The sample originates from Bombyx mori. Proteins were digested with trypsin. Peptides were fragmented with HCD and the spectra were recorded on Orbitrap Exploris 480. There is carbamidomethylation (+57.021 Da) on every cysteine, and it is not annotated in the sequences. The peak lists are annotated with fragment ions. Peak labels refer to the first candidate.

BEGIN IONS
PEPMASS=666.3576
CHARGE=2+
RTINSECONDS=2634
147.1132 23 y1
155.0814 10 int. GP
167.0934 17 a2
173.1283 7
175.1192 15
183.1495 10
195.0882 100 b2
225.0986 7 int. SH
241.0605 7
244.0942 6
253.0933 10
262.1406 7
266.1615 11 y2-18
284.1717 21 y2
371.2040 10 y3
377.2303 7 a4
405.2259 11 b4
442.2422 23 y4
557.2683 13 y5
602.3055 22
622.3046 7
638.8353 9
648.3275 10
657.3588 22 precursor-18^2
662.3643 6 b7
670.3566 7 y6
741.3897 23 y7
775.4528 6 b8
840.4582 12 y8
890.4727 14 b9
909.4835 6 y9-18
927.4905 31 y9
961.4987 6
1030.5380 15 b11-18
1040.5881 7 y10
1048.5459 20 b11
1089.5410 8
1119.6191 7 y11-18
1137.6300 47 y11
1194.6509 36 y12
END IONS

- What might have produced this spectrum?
  HGPISVAIDASHK (99%)

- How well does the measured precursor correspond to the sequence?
  From the calculated m/z, 666.3570, an error of +1.0 ppm follows.

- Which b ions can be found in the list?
  b2, b4, b7, b8, b9 and b11.

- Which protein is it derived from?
  Counting factor associated protein D (A0A8R2HQW9), residues 482 to 494 (other genes whose proteins hold it: 1).